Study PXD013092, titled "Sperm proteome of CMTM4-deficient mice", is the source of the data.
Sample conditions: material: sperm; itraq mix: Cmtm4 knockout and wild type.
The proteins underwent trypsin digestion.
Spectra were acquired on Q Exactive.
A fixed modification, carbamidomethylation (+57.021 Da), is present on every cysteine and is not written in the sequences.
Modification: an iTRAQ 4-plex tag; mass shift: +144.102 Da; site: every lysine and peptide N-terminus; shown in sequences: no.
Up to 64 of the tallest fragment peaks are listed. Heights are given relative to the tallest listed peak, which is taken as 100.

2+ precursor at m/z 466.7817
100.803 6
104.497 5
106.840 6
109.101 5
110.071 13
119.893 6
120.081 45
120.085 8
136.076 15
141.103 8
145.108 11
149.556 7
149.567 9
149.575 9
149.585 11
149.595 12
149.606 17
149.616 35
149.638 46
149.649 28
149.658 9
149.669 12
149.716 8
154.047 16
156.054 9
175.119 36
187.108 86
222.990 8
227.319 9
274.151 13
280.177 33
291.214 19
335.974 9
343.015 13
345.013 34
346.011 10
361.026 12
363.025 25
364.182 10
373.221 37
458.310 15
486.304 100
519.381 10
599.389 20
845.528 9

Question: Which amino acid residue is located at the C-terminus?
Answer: A, alanine.

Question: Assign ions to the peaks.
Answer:
m/z 187.108: y2
m/z 274.151: b1
m/z 373.221: b2
m/z 486.304: b3
m/z 599.389: b4
m/z 458.310: a3
m/z 120.081: imm F
m/z 145.108: whole tag

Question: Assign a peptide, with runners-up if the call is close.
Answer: EVLLFPA
Confidence in the match: highly likely, 90%
Other possibilities: none found

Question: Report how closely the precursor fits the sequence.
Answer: With a calculated m/z of 466.7823, the error comes to -1.3 ppm.

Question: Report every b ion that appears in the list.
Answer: b1, b2, b3 and b4.

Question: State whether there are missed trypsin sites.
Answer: No missed cleavages.

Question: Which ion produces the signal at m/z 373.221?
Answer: The m/z 373.221 peak is b2, meaning the first 2 residues (EV), charge 1+.